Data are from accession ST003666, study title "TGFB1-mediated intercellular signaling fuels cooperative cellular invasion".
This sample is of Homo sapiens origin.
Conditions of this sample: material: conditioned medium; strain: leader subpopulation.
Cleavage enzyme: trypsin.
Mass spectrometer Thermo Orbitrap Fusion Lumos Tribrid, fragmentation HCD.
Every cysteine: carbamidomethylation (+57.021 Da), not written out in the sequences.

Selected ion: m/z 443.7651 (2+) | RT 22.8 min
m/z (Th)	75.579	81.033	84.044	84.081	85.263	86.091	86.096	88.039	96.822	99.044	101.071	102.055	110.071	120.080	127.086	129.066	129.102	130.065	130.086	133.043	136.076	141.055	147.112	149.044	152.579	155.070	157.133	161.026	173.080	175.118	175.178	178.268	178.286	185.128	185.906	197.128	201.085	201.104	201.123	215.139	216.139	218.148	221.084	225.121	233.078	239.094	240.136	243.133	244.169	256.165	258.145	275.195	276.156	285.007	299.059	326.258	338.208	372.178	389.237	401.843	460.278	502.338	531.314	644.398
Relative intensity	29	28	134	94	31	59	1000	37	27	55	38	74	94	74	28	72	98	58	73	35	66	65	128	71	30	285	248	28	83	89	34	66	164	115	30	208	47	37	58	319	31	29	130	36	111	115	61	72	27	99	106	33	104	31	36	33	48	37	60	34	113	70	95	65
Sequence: EILAALEK
ID confidence: high, 99%
Precursor mass error: -1.7 ppm; Cleavages seen: 6 of 7; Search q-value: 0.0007; Neutral mass: 885.516 Da; Specificity: one end was not made by the enzyme; Residues the ladder does not order: E1-I2
Ions assigned: 147.112 [y1]; 276.156 [y2]; 389.237 [y3]; 460.278 [y4]; 531.314 [y5]; 644.398 [y6]; 243.133 [b2]; 129.102 [y1-18]; 130.086 [y1-17]; 258.145 [y2-18]; 225.121 [b2-18]; 338.208 [b3-18]; 102.055 [a1]; 215.139 [a2]; 256.165 [internal LAA]; 84.044 [imm. E-18]; 84.081 [imm. K-17]; 86.096 [imm. L/I]